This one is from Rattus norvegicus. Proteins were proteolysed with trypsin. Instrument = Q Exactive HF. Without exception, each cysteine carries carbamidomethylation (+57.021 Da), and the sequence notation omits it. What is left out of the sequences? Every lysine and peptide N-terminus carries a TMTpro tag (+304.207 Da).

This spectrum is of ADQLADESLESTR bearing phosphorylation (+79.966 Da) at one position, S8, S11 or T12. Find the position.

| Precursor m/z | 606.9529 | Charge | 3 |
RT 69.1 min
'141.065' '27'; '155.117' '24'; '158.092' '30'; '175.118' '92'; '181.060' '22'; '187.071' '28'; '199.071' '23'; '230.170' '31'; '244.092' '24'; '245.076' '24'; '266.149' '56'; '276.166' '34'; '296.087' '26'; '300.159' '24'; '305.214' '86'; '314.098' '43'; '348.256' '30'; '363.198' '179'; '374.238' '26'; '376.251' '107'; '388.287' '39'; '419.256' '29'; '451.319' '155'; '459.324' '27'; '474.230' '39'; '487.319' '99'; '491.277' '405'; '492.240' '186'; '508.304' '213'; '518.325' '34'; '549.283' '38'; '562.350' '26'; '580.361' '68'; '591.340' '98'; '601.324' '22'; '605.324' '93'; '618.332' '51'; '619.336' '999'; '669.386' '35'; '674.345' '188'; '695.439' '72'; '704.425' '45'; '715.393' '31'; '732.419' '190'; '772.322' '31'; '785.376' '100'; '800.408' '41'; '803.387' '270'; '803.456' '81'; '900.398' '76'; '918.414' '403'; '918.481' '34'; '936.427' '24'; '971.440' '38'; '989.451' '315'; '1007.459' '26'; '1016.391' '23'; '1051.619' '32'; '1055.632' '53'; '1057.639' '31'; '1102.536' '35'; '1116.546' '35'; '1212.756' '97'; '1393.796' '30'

Fits S8, not S11: y3 at 363.198, y4 at 492.240 and y5 at 605.324. The assignment to S8 agrees with y3 at 363.198, y4 at 492.240 and y5 at 605.324, while the assignment to T12 does not. S8 is the modified position, so the peptide reads ADQLADES(+79.97)LESTR.

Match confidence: 99%
Assigned peaks: 175.118: y1, 276.166: y2, 363.198: y3, 492.240: y4, 605.324: y5, 772.322: y6, 1016.391: y8, 376.251: b1, 491.277: b2, 619.336: b3, 732.419: b4, 803.456: b5, 918.481: b6, 158.092: y1-NH3, 474.230: y4-H2O, 674.345: y6-H3PO4, 803.387: y7-H3PO4, 918.414: y8-H3PO4, 989.451: y9-H3PO4, 1102.536: y10-H3PO4, 601.324: b3-H2O, 715.393: b4-NH3, 1116.546: b8-H3PO4, 348.256: a1, 591.340: a3, 704.425: a4, 187.071: int AD, 244.092: int DQ, 245.076: int DE, 305.214: tag ion